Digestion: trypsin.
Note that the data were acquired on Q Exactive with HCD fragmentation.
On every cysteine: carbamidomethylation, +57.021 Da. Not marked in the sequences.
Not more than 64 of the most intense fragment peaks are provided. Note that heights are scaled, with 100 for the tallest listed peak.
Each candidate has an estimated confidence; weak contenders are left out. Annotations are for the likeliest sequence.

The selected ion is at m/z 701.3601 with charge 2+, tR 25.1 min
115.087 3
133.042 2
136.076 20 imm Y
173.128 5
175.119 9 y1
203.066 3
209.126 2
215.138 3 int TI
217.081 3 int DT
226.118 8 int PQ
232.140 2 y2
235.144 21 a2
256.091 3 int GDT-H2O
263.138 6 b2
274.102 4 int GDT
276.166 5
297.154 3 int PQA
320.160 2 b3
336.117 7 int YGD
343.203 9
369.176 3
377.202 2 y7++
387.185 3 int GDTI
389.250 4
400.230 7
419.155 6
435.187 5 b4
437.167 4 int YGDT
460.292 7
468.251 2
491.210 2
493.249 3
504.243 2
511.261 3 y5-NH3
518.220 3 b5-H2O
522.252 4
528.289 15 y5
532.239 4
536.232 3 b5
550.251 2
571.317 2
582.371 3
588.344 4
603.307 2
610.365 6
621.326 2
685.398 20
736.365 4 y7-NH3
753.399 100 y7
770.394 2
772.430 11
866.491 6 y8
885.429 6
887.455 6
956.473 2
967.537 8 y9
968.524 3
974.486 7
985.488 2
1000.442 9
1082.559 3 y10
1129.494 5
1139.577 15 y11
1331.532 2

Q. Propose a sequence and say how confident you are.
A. VYGDTIPQPQAGR
Conf.: 0.99

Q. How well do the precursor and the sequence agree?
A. Calculated m/z: 701.3597; error: +0.6 ppm.

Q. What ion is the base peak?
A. Ion y7 is the peak at m/z 753.399: the last 7 residues (PQPQAGR), charge 1+.

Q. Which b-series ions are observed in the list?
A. b2, b3, b4 and b5.

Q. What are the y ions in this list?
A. y1, y2, y5, y7, y8, y9, y10 and y11.